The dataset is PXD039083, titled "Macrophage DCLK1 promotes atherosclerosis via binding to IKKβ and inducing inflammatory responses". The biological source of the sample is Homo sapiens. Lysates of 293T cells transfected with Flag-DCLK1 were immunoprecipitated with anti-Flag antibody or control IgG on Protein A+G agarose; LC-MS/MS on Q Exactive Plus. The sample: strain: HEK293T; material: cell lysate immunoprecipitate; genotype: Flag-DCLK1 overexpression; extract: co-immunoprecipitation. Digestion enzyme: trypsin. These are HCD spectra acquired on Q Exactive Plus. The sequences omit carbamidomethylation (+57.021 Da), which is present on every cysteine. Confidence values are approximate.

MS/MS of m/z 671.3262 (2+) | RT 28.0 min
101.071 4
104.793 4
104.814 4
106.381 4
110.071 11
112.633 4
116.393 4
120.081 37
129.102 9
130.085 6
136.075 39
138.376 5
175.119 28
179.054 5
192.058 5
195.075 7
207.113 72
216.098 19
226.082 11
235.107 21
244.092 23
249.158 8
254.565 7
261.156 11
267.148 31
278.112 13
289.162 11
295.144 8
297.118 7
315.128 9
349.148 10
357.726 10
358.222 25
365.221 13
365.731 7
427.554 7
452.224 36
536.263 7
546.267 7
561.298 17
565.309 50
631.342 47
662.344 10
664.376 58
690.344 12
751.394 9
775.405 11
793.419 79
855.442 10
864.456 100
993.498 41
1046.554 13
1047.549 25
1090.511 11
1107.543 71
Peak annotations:
175.119  y1 +R
289.162  y2 +N
452.224  y3 +Y
565.309  y4 +L
664.376  y5 +V
793.419  y6 +E
864.456  y7 +A
993.498  y8 +E
1107.543  y9 +N
235.107  b2 +AY
349.148  b3 +N
775.405  y6-H2O
1090.511  y9-NH3
207.113  a2
216.098  internal-NE-CO
226.082  internal-NE-H2O
244.092  internal-NE
278.112  internal-YN
297.118  internal-NEA-H2O
315.128  internal-NEA
136.075  Imm-Y
Plausible peptides:
#1 AYNEAEVLYNR - 99%
Elemental formula: C59H88N16O20 | Monoisotopic mass: 1340.6361 Da | Cleavages seen: 9 of 10 | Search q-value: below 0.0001 | From protein: Structural maintenance of chromosomes protein 6 (SMC6, Q96SB8) | Protein's organism: Homo sapiens | Neutral mass: 1340.638 Da | Order not fixed by the main ion series: A1-Y2